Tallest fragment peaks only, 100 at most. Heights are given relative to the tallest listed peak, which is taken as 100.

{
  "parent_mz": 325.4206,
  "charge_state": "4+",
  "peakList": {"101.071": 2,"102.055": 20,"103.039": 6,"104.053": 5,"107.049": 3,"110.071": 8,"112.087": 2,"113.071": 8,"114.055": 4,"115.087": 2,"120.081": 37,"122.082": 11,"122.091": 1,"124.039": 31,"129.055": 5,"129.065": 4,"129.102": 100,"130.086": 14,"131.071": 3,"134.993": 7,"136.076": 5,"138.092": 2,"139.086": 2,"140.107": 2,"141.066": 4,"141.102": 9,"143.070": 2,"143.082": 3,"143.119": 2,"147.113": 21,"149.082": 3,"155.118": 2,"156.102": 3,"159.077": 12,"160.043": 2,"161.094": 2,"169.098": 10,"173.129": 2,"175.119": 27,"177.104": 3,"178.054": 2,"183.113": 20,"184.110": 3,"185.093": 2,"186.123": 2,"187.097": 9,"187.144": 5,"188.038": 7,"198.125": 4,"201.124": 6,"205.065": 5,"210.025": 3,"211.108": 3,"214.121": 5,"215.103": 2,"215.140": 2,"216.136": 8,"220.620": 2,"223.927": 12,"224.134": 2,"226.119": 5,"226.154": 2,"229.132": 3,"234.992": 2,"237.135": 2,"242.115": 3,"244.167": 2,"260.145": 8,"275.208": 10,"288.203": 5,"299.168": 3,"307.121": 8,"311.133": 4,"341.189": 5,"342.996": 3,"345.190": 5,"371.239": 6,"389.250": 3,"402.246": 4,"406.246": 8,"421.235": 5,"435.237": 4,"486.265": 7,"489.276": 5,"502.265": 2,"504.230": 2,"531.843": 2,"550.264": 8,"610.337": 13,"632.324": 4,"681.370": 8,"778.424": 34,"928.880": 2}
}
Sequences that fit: {"GM[Oxidation]TSKPAGFMKK": "99%"}
Formula: C56H95N15O16S2
Calculated mass: 1297.6523 Da
Backbone bonds with an ion: 7 of 11
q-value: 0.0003
Source protein: Small ribosomal subunit protein uS19 (RPS15, Q01855)
Residues: 48-59
Species: Saccharomyces cerevisiae
Residues whose order the peaks leave open: G1-M2, T3-K5, G8-F9
Ions assigned:
  147.113 y1
  275.208 y2
  406.246 y3
  610.337 y5
  681.370 y6
  341.189 y6^2+
  778.424 y7
  260.145 y7^3+
  205.065 b2
  129.102 y1-H2O
  130.086 y1-NH3
  141.066 b2-CH4SO
  242.115 b3-CH4SO
  226.119 int. PAG
  632.324 int. PAGFMK
  104.053 imm. M
  120.081 imm. F

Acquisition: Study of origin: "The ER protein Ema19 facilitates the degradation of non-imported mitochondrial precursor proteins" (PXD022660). The study's record names Chlamydomonas reinhardtii and Saccharomyces cerevisiae. The peptides come from proteins digested with trypsin. The data come from Q Exactive HF. Fragment m/z values are singly charged equivalents where a charge could be assigned, and as recorded otherwise.